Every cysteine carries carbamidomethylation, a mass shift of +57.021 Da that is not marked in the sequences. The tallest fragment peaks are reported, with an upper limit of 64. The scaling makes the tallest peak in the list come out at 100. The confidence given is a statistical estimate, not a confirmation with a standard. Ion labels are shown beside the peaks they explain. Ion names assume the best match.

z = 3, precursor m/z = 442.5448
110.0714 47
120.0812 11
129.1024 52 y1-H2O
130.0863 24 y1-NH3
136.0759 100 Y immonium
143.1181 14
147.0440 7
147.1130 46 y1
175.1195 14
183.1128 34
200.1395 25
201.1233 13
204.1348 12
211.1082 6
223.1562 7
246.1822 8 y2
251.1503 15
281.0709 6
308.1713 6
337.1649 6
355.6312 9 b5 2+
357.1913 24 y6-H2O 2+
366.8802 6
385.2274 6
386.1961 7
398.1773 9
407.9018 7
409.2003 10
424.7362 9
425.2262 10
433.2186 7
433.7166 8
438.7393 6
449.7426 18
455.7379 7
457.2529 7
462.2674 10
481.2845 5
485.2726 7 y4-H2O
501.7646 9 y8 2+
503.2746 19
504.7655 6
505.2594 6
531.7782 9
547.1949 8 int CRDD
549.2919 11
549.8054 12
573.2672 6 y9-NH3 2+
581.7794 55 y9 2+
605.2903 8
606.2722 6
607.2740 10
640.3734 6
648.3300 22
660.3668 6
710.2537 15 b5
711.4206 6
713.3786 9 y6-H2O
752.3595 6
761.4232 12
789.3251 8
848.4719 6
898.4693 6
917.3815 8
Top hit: YCRDDIEQVK
Conf.: almost certain
Modified residues: only the fixed ones | Molecular formula: C55H88N16O20S | Monoisotopic mass: 1324.6082 Da | Protein match: Integrin beta-3 (Itgb3, O54890) | Location: 659-668 | Taxon: Mus musculus | Order not fixed by the main ion series: R3-D5, I6-Q8

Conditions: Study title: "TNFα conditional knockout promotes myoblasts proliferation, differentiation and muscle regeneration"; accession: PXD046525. The origin of the sample is Mus musculus. Nuclear/cytoplasmic protein kit extraction, sonication, acetone precipitation, trypsin digestion, DTT/IAA; nanoLC (EASY-nLC 1200, 25 cm C18, 90 min gradient) on Orbitrap Exploris 480 with FAIMS (-45/-65 V), DDA top-25 HCD. Recorded for this sample: material: primary myoblasts; genotype: floxed control (Tnf flox); time: 2 days differentiation; extract: cytoplasmic protein fraction. Peptides were generated by digestion with trypsin. How were the spectra acquired? On Orbitrap Exploris 480, using HCD.